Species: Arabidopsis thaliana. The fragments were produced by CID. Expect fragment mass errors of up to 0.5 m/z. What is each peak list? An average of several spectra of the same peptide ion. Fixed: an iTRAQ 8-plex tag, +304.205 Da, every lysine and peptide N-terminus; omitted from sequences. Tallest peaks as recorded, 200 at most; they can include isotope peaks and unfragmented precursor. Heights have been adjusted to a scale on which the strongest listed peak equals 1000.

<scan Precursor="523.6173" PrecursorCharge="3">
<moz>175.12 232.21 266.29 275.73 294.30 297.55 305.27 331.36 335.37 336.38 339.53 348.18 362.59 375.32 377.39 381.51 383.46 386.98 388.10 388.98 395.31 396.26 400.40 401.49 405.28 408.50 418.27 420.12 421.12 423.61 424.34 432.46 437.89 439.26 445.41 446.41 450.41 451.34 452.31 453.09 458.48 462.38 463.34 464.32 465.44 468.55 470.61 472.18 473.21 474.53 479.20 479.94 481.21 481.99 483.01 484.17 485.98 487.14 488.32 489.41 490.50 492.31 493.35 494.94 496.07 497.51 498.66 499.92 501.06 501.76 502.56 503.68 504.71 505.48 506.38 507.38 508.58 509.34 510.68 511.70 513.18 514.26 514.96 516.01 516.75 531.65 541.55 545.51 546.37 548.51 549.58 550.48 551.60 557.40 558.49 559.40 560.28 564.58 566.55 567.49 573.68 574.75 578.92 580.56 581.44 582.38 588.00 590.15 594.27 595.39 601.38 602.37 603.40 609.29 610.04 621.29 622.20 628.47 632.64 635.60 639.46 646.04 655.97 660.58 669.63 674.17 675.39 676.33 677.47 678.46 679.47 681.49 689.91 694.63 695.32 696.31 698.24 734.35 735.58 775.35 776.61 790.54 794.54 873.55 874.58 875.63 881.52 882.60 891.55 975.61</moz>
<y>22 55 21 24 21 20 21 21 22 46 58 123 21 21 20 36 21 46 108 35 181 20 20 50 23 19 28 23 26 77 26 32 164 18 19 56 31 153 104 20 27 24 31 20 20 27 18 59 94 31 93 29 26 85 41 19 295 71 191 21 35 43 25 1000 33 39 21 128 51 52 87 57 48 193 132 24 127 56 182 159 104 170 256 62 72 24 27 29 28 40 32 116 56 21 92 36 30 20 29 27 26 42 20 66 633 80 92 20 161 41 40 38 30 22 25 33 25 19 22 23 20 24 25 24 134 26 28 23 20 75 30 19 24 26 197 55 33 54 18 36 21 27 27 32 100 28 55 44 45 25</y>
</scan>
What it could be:
1) FEPPVTAQYGR 0.99
Cleavages seen: 8 of 10
Protein match: Allene oxide synthase, chloroplastic (CYP74A, Q96242)
Order taken from the database: F1-E2, A7-Q8
Fragment matches: y9^2+ (494.94), b2 (581.44), y9-18^2+ (485.98), b7-18^2+ (514.96), y6 (695.32), b6^2+ (488.32), y3 (395.31), y5 (594.27), b9^2+ (669.63), y6^2+ (348.18), y10-18^2+ (550.48), b5 (874.58), b8^2+ (588.00), b2 isotope (582.38), y2 (232.21), y6 isotope (696.31), y8 (891.55), y5 isotope (595.39), b5 isotope (875.63), y7 (794.54), b6 (975.61), y1 (175.12), y3 isotope (396.26)